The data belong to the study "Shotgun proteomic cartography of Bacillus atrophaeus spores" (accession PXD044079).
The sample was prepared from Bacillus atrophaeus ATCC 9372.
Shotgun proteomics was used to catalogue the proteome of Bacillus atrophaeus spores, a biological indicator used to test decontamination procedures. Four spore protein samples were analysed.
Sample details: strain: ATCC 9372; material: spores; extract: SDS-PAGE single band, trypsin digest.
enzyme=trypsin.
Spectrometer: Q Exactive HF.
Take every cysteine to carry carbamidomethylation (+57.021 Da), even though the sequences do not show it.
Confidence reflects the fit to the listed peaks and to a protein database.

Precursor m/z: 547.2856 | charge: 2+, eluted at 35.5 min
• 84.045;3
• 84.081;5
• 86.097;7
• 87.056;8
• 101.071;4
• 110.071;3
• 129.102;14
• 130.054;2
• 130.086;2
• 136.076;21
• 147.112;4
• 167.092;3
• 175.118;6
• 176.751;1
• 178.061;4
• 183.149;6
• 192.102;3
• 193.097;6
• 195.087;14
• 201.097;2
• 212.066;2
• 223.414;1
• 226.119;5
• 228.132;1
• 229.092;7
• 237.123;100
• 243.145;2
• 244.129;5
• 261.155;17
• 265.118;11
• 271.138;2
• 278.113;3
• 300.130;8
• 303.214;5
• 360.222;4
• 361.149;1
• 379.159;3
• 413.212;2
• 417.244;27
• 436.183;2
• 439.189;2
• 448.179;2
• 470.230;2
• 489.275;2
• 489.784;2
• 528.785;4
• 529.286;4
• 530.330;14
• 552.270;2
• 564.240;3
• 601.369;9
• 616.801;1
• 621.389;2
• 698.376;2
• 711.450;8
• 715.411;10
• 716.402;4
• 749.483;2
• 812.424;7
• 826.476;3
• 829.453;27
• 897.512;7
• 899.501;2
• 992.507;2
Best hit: TYNNAIGVNK
Certainty: 99%
Elemental formula: C47H76N14O16 | Theoretical neutral mass: 1092.5564 Da | Precursor mass error: +0.3 ppm | Share of listed intensity explained: 73% | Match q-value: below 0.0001 | Neutral mass: 1092.557 Da | Order not shown by the fragments: none
Fragment assignments: Imm-K-NH3 at 84.081 | Imm-L/I at 86.097 | Imm-N at 87.056 | y1-H2O at 129.102 | y1-NH3 at 130.086 | Imm-Y at 136.076 | y1 at 147.112 | NN-CO internal at 201.097 | NN internal at 229.092 | a2 at 237.123 | y2-H2O at 243.145 | y2-NH3 at 244.129 | y2 at 261.155 | b2 at 265.118 | GVN internal at 271.138 | YN internal at 278.113 | NNA internal at 300.130 | y3 at 360.222 | b3-H2O at 361.149 | b3 at 379.159 | NNAI internal at 413.212 | y4 at 417.244 | y5 at 530.330 | b5 at 564.240 | y6 at 601.369 | y7-NH3 at 698.376 | y7 at 715.411 | y8-NH3 at 812.424 | y8 at 829.453 | y9 at 992.507